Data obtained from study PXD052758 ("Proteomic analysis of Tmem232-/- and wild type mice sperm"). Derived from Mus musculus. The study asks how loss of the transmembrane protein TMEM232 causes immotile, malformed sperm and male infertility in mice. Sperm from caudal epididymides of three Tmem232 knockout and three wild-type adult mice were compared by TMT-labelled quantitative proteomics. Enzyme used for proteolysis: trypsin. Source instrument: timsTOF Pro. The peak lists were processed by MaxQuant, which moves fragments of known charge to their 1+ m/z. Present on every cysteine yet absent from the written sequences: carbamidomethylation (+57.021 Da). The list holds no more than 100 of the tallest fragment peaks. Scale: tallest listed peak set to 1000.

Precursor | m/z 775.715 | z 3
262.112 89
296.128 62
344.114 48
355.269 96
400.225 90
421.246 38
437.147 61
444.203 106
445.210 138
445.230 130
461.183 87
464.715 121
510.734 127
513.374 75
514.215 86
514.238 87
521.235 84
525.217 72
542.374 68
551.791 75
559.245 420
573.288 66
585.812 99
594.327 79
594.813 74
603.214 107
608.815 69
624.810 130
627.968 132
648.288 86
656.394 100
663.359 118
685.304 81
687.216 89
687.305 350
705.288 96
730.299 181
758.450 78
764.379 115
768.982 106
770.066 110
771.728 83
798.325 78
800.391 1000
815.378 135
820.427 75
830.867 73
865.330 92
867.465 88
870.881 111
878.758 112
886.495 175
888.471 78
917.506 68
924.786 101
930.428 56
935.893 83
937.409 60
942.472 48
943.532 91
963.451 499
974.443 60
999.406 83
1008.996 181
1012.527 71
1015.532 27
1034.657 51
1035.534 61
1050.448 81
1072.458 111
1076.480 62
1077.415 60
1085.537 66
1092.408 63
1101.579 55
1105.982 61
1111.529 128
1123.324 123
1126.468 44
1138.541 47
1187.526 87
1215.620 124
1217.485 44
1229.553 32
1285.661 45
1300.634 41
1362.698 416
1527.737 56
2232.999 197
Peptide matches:
1. KLISVDTEQSNFYLQN[Deamidated]GPDR	90%
Molecular formula: C101H157N27O36 | Monoisotopic mass: 2324.1285 Da | Explained intensity: 32% | Cleavages seen: 9 of 19 | Source protein: Ceruloplasmin (Cp, Q61147) | Protein's organism: Mus musculus | Residues the ladder does not order: K1-I3, S4-D6, T7-E8, Q9-S10, N16-R20
Peak assignments: 559.245 = y5; 687.305 = y6; 800.391 = y7; 963.451 = y8; 355.269 = b3; 656.394 = b6; 886.495 = b8; 1101.579 = b10; 1215.620 = b11; 1362.698 = b12